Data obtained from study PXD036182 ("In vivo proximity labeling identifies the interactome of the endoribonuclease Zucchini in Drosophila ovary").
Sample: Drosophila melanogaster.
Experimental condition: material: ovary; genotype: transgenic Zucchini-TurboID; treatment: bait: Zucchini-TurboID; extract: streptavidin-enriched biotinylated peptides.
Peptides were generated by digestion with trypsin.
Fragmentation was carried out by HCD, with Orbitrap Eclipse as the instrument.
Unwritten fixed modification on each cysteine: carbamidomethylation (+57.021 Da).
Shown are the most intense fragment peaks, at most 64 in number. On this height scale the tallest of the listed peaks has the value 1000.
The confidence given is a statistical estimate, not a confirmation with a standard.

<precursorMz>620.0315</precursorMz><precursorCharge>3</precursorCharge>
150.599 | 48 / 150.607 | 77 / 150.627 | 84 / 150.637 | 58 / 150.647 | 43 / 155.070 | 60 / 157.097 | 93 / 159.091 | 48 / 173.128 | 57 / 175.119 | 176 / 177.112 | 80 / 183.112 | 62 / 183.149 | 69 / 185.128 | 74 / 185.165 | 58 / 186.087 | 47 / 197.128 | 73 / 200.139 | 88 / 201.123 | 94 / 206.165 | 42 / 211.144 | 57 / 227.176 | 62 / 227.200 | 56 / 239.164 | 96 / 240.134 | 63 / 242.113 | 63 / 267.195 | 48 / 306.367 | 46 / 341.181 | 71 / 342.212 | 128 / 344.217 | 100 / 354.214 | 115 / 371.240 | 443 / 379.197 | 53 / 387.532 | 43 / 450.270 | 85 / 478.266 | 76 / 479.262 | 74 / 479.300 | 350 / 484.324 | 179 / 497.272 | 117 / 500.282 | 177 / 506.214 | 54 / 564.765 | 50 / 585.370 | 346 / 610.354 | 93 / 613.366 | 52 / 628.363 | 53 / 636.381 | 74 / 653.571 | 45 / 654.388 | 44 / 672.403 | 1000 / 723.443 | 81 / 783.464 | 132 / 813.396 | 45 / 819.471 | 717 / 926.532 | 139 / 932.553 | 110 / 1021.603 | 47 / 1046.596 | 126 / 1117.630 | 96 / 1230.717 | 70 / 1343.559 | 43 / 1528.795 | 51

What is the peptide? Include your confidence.
#1 GVGTTVLLANLFSTLPVR - 0.99

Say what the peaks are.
[(157.10, "b2+"), (173.13, "internal TV-CO"), (175.12, "y1+"), (183.11, "internal TV-H2O"), (183.15, "internal LP-CO"), (185.13, "internal LA"), (186.09, "internal AN"), (197.13, "internal PV"), (201.12, "internal TV"), (211.14, "internal LP"), (227.18, "internal LL"), (354.21, "y3-NH3+"), (371.24, "y3+"), (484.32, "y4+"), (497.27, "b6-H2O+"), (585.37, "y5+"), (610.35, "b7-H2O+"), (628.36, "b7+"), (654.39, "y6-H2O+"), (672.40, "y6+"), (723.44, "b8-H2O+"), (819.47, "y7+"), (926.53, "b10+"), (932.55, "y8+"), (1021.60, "b11-H2O+"), (1046.60, "y9+"), (1117.63, "y10+"), (1230.72, "y11+")]

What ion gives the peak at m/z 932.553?
m/z 932.553 is due to y8+, that is, the last 8 residues (LFSTLPVR), charge 1+.

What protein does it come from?
Pms2 (Pms2, A1ZA03), residues 164 to 181.

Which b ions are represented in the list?
b2, b7 and b10.